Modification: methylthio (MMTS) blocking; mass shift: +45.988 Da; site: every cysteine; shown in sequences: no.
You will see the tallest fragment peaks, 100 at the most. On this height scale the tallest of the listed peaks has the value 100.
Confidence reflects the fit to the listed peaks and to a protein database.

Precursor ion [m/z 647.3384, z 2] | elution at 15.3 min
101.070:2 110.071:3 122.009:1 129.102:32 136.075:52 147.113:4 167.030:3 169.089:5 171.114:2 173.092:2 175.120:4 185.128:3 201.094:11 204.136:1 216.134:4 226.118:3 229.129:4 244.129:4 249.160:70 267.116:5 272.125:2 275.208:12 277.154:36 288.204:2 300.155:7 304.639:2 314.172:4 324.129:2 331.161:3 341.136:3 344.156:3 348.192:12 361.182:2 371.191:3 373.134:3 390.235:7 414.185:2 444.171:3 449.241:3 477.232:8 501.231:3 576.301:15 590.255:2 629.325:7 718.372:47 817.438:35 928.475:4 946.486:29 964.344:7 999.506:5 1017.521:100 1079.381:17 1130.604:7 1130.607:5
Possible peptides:
#1 YLAEVAAGEDKK: 0.95
Mods: none | Molecular formula: C57H92N14O20 | Calculated monoisotopic mass: 1292.6612 Da | Precursor mass error: +0.8 ppm | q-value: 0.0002 | Observed mass: 1292.662 Da
Ions assigned: 129.102: y1-H2O, 136.075: Imm-Y, 147.113: y1, 171.114: internal VA, 185.128: internal LA, 216.134: internal DK-CO, 244.129: internal DK, 249.160: a2, 275.208: y2, 277.154: b2, 300.155: internal AEV, 314.172: internal LAE, 348.192: b3, 371.191: internal AEVA, 373.134: internal AGED, 390.235: y3, 449.241: a4, 477.232: b4, 576.301: b5, 629.325: b6-H2O, 718.372: b7, 817.438: y8, 928.475: y9-H2O, 946.486: y9, 999.506: y10-H2O, 1017.521: y10, 1130.604: y11

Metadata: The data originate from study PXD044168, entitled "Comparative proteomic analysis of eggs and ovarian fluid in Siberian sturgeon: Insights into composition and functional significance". Sample origin: Acipenser baerii. Egg proteins extracted in urea/CHAPS lysis buffer; FASP digestion with TCEP/MMTS and trypsin; Evosep One 88 min gradient on C18 AQ column; Orbitrap Exploris 480 data-dependent acquisition, top 40, HCD NCE 30%. Proteins were proteolysed with trypsin. Spectra were acquired on Orbitrap Exploris 480.